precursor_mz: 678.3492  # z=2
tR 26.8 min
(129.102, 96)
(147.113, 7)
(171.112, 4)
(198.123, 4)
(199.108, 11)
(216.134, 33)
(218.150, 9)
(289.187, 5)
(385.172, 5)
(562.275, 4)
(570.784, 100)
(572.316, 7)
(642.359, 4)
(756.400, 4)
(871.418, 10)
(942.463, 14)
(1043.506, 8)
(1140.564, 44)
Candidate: SKPTADNAPNAAAK
Confidence: confident
Precursor mass error: -0.2 ppm | Matched intensity: 94% | Bond coverage: 8 of 13 | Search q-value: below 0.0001 | Observed mass: 1354.684 Da | Order taken from the database: S1-K2, A5-D6, A8-A11
Explained peaks:
mz,ion
129.102,y1-18
147.113,y1
198.123,b2-18
199.108,b2-17
216.134,b2
218.150,y2
289.187,y3
385.172,int PTAD
562.275,y12-17^2
570.784,y12^2
642.359,y7
756.400,y8
942.463,y10
1043.506,y11
1140.564,y12

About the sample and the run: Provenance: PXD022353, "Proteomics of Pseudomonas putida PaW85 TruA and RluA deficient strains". Species of origin: Pseudomonas putida KT2440. Sample details: strain: PaW85 (KT2440 isogenic); material: whole cells; genotype: wild type; medium: M9 glucose + casamino acids; time: mid-log phase. Proteolysis was carried out with trypsin. Data acquired on LTQ Orbitrap XL.